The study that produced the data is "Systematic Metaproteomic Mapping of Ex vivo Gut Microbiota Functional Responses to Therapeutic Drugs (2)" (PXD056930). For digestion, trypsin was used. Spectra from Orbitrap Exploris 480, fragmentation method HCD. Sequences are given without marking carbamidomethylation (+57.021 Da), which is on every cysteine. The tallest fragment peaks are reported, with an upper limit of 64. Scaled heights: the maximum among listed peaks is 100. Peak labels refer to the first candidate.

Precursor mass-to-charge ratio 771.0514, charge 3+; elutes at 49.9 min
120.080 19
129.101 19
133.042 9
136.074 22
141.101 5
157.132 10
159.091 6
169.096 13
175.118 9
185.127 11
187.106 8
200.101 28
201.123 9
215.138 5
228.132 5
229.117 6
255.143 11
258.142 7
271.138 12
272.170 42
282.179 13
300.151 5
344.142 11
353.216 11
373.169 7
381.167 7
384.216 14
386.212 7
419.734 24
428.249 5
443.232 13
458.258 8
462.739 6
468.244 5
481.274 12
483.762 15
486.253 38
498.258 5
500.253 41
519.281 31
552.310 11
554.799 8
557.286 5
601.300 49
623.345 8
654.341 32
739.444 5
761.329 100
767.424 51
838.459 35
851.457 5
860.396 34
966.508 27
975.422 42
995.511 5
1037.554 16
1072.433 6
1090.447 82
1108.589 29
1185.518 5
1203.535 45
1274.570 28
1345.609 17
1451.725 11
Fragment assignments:
y1	175.118
y2	272.170
y3	386.212
y4	443.232
y5	500.253
y6	601.300
y7	761.329
y7²⁺	381.167
y8	860.396
y9	975.422
y10	1090.447
y11	1203.535
y12	1274.570
y13	1345.609
b2	258.142
b3	373.169
b4	486.253
b6	654.341
b7	767.424
b7²⁺	384.216
b8	838.459
b8²⁺	419.734
b9²⁺	483.762
b10	1037.554
b10²⁺	519.281
b11	1108.589
b11²⁺	554.799
b14	1451.725
y2-NH3	255.143
y10-H2O	1072.433
y11-H2O	1185.518
b4-H2O	468.244
a4	458.258
int PA-CO	141.101
int AL-CO	157.132
int PA	169.096
int AL	185.127
int AQ	200.101
int DI-CO	201.123
int DI	229.117
int AQA	271.138
int IPA	282.179
int ALD	300.151
int LDD	344.142
int PALA	353.216
int PALAQ	481.274
int PALAQA	552.310
imm(C(cam))	133.042
Proposed peptide: KEDIPALAQAALDDVCTGGNPR (99%)
Modifications: only the fixed ones; Molecular formula: C96H159N29O35S; Calculated monoisotopic mass: 2310.1274 Da; Precursor mass error: +2.1 ppm; Bond coverage: 19 of 21; Observed mass: 2310.132 Da